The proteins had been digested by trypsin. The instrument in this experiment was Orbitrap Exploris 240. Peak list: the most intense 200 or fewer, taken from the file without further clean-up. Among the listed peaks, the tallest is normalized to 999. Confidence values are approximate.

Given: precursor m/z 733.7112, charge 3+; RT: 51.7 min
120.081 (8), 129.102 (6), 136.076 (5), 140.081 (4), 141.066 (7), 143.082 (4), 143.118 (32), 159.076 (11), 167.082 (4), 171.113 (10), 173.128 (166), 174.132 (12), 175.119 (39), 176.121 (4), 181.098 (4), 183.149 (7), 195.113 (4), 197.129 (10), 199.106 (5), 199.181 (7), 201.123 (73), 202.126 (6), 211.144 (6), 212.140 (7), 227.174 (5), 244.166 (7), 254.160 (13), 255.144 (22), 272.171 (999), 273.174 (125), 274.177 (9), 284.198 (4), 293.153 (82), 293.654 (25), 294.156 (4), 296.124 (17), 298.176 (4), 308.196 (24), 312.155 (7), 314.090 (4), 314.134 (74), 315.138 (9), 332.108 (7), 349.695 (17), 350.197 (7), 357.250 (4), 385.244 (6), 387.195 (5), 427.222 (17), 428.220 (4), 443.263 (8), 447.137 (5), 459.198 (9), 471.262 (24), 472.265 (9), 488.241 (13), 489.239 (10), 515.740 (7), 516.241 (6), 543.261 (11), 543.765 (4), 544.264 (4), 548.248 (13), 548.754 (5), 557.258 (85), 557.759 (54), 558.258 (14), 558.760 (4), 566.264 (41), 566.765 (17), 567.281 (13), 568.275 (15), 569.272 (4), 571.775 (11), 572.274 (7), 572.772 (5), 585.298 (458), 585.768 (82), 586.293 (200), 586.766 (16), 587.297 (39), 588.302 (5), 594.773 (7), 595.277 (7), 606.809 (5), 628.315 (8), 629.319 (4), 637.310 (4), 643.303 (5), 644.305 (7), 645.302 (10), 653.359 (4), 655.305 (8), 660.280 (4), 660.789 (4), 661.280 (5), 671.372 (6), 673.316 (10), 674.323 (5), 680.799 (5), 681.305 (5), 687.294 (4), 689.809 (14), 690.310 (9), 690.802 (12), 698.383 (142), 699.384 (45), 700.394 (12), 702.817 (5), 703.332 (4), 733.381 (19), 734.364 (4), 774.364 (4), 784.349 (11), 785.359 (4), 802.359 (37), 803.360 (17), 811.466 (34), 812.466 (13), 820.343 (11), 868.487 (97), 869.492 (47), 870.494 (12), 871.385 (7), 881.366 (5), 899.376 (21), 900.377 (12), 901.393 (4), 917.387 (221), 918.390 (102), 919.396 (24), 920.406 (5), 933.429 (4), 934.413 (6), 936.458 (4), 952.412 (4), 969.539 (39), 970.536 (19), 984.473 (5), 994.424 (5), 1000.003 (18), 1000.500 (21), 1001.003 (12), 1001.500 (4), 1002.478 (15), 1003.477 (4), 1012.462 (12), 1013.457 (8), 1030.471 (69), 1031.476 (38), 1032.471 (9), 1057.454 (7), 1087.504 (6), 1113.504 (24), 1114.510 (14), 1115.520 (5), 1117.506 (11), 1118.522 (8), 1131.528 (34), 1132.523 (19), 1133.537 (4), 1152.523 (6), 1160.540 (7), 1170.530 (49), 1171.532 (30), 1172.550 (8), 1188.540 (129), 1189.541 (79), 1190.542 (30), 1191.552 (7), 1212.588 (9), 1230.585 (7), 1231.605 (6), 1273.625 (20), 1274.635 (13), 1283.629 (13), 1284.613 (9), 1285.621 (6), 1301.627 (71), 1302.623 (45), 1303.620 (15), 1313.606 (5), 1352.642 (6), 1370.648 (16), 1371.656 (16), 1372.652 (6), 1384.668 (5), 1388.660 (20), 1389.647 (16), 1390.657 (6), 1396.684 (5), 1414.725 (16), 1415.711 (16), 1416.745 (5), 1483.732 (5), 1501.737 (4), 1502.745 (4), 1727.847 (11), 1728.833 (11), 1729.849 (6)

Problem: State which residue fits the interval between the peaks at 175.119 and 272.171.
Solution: Delta = 97.052; match: proline (P) (residue mass 97.053).

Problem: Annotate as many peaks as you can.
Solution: y1 +R at 175.119; y2 +P at 272.171; y3 +D at 387.195; y4 +T at 488.241; y5 +P at 585.298; y5++ at 293.153; y6 +I at 698.383; y6++ at 349.695; y7 +I at 811.466; y8 +G at 868.487; y9 +T at 969.539; y18++ at 1000.003; b2 +TV at 201.123; b3 +P at 298.176; b6 +PLY at 671.372; b9 +DSE at 1002.478; b10 +D at 1117.506; b11 +L at 1230.585; b13 +TG at 1388.660; b14 +I at 1501.737; y2-H2O at 254.160; y2-NH3 at 255.144; y5-NH3 at 568.275; y13-NH3 at 1396.684; b6-H2O at 653.359; b9-H2O at 984.473; b11-H2O at 1212.588; b13-H2O at 1370.648; b14-H2O at 1483.732; a2 at 173.128; internal TG-H2O at 141.066; internal GI-CO at 143.118; internal TG at 159.076; internal GI at 171.113; internal PT-H2O at 181.098; internal PL-CO at 183.149; internal PP at 195.113; internal VP at 197.129; internal PT at 199.106; internal II-CO at 199.181; internal PL at 211.144; internal II at 227.174; internal GII at 284.198; internal PTD-H2O at 296.124; internal PPL at 308.196; internal PTD at 314.134; internal DSE at 332.108; internal LTGI at 385.244; internal DSED at 447.137; internal PPLY at 471.262; internal PPLYDS at 673.316; Imm-Y at 136.076; a2 isotope at 174.132; y1 isotope at 176.121; b2 isotope at 202.126; y2 isotope at 273.174; y2 2nd isotope at 274.177; y5++ isotope at 293.654; y5++ 2nd isotope at 294.156; internal PTD isotope at 315.138; y6++ isotope at 350.197; internal PPLY isotope at 472.265; internal PPLYDS isotope at 674.323; y6 isotope at 699.384; y6 2nd isotope at 700.394; y7 isotope at 812.466; y8 isotope at 869.492; y8 2nd isotope at 870.494; y9 isotope at 970.536; y18++ isotope at 1000.500; y18++ 2nd isotope at 1001.003; y18++ 3rd isotope at 1001.500; b9 isotope at 1003.477; b13-H2O isotope at 1371.656; b13-H2O 2nd isotope at 1372.652; b14 isotope at 1502.745

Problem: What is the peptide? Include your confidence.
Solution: TVPPLYDSEDLTGIIPTDPR
Confidence: 0.99

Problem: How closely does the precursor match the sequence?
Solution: Theoretical m/z = 733.7108, thus error = +0.5 ppm.